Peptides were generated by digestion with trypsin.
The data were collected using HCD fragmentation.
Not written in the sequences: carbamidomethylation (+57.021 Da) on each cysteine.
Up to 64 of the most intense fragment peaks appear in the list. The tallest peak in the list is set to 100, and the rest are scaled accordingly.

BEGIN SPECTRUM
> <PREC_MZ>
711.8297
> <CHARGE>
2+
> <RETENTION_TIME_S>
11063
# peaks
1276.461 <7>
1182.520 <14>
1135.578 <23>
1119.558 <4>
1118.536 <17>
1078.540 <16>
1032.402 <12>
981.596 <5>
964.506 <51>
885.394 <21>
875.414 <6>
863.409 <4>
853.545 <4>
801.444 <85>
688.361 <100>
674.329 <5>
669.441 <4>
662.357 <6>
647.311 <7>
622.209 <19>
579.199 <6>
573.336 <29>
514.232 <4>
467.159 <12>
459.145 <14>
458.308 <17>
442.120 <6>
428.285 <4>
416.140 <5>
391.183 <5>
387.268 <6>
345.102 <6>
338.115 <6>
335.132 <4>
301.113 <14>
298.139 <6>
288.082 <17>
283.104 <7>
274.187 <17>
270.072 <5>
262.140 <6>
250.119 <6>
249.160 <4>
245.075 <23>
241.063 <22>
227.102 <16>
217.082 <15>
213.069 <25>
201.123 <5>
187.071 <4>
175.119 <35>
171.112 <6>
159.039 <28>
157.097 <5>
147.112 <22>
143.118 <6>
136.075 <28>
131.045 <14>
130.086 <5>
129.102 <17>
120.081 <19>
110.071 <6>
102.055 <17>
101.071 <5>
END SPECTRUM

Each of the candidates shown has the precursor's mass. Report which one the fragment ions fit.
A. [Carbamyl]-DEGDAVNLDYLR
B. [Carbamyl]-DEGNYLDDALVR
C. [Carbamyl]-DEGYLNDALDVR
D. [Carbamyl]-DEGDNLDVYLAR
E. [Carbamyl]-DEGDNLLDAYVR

B fits best. Count of matched b and y ions: 6 for A, 15 for B, 9 for C, 6 for D and 7 for E.

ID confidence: confident, 99%
Peak annotations: 102.055 = E immonium, 131.045 = a1, 136.075 = Y immonium, 159.039 = b1, 175.119 = y1, 187.071 = internal-EG, 270.072 = b2-H2O, 274.187 = y2, 283.104 = internal-EGN-H2O, 288.082 = b2, 301.113 = internal-EGN, 335.132 = internal-GNY, 345.102 = b3, 387.268 = y3, 442.120 = b4-NH3, 458.308 = y4, 459.145 = b4, 573.336 = y5, 622.209 = b5, 688.361 = y6, 801.444 = y7, 964.506 = y8, 1078.540 = y9, 1118.536 = y10-NH3, 1135.578 = y10